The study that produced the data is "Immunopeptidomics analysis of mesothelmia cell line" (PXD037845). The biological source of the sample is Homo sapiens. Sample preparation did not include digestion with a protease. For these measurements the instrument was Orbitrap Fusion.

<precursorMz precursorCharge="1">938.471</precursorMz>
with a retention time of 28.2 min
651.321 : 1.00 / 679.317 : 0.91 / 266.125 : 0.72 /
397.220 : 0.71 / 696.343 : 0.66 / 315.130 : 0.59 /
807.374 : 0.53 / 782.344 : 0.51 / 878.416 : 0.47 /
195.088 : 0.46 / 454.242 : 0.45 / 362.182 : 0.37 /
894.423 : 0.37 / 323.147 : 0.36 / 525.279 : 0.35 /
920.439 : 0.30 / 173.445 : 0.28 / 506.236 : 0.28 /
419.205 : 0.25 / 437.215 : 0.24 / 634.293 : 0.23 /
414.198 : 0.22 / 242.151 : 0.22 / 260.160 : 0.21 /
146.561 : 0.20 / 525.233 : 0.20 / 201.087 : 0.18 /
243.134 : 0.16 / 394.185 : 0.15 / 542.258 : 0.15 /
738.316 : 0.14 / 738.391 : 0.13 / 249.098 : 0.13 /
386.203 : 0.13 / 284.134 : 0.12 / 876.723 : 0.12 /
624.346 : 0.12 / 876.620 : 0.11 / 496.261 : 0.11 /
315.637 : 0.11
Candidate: AENVAGHQI
Estimated confidence: 99%
Modifications: none; Molecular formula: C39H63N13O14; Calculated mass: 937.4617 Da; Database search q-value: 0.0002; Protein: E3 ubiquitin-protein ligase TTC3 (TTC3, P53804); Location: 1392-1400; Species: Homo sapiens; Measured neutral mass: 937.464 Da; Order taken from the database: A1-E2
Fragment ions:
m/z 201.09: b2
m/z 242.15: y2-H2O
m/z 260.16: y2
m/z 266.13: int. AGH
m/z 315.13: b3
m/z 323.15: int. GHQ
m/z 386.20: a4
m/z 394.19: int. AGHQ
m/z 397.22: y3
m/z 414.20: b4
m/z 437.22: y4-NH3
m/z 454.24: y4
m/z 525.23: b6-NH3
m/z 525.28: y5
m/z 542.26: b6
m/z 624.35: y6
m/z 651.32: a7
m/z 679.32: b7
m/z 738.39: y7
m/z 807.37: b8